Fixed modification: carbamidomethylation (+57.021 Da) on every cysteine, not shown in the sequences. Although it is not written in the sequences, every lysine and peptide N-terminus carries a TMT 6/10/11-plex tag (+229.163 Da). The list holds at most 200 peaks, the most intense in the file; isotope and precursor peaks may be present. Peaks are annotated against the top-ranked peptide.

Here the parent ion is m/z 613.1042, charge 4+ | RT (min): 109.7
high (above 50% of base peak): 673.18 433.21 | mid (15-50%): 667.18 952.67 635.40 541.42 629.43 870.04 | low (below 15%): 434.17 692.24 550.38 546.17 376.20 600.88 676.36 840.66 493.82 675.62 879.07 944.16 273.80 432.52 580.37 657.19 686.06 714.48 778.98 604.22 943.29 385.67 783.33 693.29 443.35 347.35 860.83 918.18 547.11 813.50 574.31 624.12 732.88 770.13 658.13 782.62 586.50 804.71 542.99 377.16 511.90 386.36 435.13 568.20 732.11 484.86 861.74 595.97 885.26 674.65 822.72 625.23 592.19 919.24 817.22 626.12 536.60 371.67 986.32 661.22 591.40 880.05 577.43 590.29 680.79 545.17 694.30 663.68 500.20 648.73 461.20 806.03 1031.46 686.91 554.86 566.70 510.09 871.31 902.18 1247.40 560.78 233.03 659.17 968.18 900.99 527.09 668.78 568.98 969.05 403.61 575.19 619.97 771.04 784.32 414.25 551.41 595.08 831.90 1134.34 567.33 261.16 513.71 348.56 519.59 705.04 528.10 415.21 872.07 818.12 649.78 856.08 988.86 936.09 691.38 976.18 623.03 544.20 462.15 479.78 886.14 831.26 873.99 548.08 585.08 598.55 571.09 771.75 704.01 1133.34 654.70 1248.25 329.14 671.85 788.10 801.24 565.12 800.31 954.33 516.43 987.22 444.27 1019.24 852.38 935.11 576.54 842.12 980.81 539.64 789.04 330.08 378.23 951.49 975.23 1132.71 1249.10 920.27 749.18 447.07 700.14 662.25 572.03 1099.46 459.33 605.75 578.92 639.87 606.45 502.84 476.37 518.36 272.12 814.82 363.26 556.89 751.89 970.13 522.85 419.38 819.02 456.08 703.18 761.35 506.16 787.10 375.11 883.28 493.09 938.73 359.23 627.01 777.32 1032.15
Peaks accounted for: 376.20 = y1+ +K; 433.21 = y2+ +G; 546.17 = y3+ +L; 273.80 = y3++; 347.35 = y4++ +F; 511.90 = y7++ +ESL; 840.66 = y13++; 657.19 = b4+; 493.82 = b7++ +IDT; 550.38 = b8++ +L; 600.88 = b9++ +T; 714.48 = b11++ +NL; 778.98 = b12++ +E; 879.07 = b14++ +SL; 952.67 = b15++ +F; 813.50 = b13-H2O++; 870.04 = b14-H2O++; 667.18 = y10-H2O++ or y10-NH3++; 676.36 = y4-NH3+ or y10++; 377.16 = y1+ isotope; 434.17 = y2+ isotope; 547.11 = y3+ isotope; 658.13 = b4+ isotope
Match: AIENIDTLTNLESLFLGK
How sure: near certain, 99%
Other candidates: none found
Molecular formula: C105[13C]8H187N23[15N]2O34 | Mass error: -0.2 ppm | Intensity explained: 48% | Bond coverage: 11 of 17 | From protein: Protein phosphatase 1 regulatory subunit 7 (Ppp1r7, Q3UM45) | Residues: 201-218 | Organism: Mus musculus

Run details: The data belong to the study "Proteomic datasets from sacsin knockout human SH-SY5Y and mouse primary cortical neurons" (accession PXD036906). The sample was taken from Mus musculus. Protein cleavage by trypsin. Fragmentation: CID. Fragments were measured at unit resolution, so match them within 0.5 m/z.